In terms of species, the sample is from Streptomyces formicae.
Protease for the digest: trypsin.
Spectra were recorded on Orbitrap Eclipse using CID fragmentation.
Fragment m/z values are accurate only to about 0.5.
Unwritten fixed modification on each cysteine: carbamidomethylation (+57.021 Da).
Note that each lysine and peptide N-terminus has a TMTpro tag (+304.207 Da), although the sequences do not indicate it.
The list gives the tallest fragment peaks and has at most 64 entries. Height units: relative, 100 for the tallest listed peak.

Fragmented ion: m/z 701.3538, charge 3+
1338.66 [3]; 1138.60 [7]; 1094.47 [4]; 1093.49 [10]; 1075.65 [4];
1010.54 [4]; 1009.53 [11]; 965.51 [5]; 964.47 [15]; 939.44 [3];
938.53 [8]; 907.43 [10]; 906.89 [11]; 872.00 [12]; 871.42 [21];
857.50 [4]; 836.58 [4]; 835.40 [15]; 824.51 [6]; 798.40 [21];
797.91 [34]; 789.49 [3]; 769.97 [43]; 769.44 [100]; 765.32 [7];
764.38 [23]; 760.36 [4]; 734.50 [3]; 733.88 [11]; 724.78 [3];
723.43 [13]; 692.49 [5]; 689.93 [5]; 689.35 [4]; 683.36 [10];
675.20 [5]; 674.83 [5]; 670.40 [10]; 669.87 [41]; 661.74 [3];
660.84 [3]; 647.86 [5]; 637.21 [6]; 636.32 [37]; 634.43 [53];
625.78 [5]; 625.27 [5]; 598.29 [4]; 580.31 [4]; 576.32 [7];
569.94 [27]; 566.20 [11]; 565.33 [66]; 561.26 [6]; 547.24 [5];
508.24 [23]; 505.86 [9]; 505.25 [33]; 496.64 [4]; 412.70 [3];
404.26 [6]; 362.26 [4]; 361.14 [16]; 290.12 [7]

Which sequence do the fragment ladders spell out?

For the precursor at m/z 701.3538 in charge state 3+, the neutral mass is 2101.040 Da.

y ions in order from the C-terminus, measured from water plus a proton (19.018):
y2 290.12: +271.10 = a gap that fits D + R (order open)
y3 361.14: +71.02 = A
y4 508.24: +147.10 = F
y5 565.33: +57.09 = G
y6 636.32: +70.99 = A
y7 764.38: +128.06 = Q
y8 835.40: +71.02 = A
y9 964.47: +129.07 = E
y10 1093.49: +129.02 = E
Going from the last y ion to the whole peptide (MH+): 1008.56 = a stretch of undetermined residues

b series, N-terminal end first, starting from the mass of a proton (1.007):
b1 404.26: +403.25 = V with the terminal +304.21
b2 505.25: +100.99 = T
b3 576.32: +71.07 = A
b4 723.43: +147.11 = F
b5 824.51: +101.08 = T
b6 938.53: +114.02 = N
b7 1009.53: +71.00 = A
b8 1138.60: +129.07 = E
b10 1338.66: +200.06 = a gap that fits A + E, or L/I + S, or T + V (order open)

Putting the steps together: VTAFTNAEEAQAGFA[gap 271.10]. This is not a full sequence.

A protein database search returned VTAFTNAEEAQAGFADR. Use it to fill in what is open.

Gap 271.10 -> DR (271.128)
The peptide's calculated mass is 2101.040 Da.

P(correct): 99%
Fragment matches:
y2	290.12
y3	361.14
y3 iso1	362.26
b1	404.26
b2	505.25
y4	508.24
y5	565.33
y5 iso1	566.20
b8²⁺	569.94
b3	576.32
b9²⁺	634.43
y6	636.32
y6 iso1	637.21
b10-H2O²⁺	660.84
b10²⁺	669.87
b4	723.43
b11²⁺	733.88
b12-H2O²⁺	760.36
y7	764.38
y7 iso1	765.32
b12²⁺	769.44
b13²⁺	797.91
b5	824.51
y8	835.40
y8 iso1	836.58
b14²⁺	871.42
b15²⁺	906.89
b6	938.53
b6 iso1	939.44
y9	964.47
y9 iso1	965.51
b7	1009.53
b7 iso1	1010.54
y10	1093.49
y10 iso1	1094.47
b8	1138.60
b10	1338.66